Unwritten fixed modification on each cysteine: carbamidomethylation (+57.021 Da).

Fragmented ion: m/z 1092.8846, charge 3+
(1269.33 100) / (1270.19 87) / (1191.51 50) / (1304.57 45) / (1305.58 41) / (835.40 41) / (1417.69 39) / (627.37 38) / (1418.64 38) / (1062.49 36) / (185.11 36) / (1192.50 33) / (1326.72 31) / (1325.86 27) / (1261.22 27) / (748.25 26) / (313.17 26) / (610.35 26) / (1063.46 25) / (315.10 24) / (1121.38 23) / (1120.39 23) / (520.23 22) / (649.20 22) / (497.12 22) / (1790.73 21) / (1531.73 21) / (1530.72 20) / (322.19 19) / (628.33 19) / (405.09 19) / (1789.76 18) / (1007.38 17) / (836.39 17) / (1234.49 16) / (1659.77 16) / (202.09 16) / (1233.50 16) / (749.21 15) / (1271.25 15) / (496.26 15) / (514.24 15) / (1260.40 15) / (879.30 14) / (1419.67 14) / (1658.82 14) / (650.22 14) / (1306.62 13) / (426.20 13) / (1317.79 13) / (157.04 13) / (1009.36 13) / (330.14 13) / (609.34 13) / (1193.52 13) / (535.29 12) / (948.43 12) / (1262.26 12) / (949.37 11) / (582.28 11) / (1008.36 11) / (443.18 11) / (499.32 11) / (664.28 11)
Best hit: ALQSNIIPFCDEVMQLLLENLGNENVHR[Label:13C(6)15N(4)]
Reliability: 0.99
Other contenders: n/a
Chemical formula: C135[13C]6H228N36[15N]4O45S2
Calculated mass: 3275.6306 Da
Stretches of unproven order: A1-Q3, S4-N5, P8-D11, E12-M14, G22-N23, N25-V26, H27-R28
Explained peaks:
a(2) or b(3)^2+: 157.04
y(1) or b(2): 185.11
b(3): 313.17
y(2): 322.19
b(5)-H2O: 496.26
b(5)-NH3: 497.12
b(5): 514.24
y(4): 535.29
b(6)-H2O: 609.34
b(6)-NH3: 610.35
b(6): 627.37
b(6) M+1: 628.33
y(5): 664.28
y(7): 835.40
y(7) M+1: 836.39
y(8): 948.43
y(17)^2+: 1009.36
y(9): 1062.49
y(9) M+1: 1063.46
y(10): 1191.51
y(10) M+1: 1192.50
y(21)^2+: 1269.33
y(11): 1304.57
y(11) M+1: 1305.58
y(22)^2+: 1325.86
y(12): 1417.69
y(12) M+1: 1418.64
y(13): 1530.72
y(13) M+1: 1531.73
y(14): 1658.82
y(14) M+1: 1659.77

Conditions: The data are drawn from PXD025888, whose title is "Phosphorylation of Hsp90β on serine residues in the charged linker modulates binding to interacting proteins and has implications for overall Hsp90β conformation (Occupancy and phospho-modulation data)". The sample was prepared from Homo sapiens. Instrument used: Orbitrap Fusion. Fragment m/z values are accurate only to about 0.5.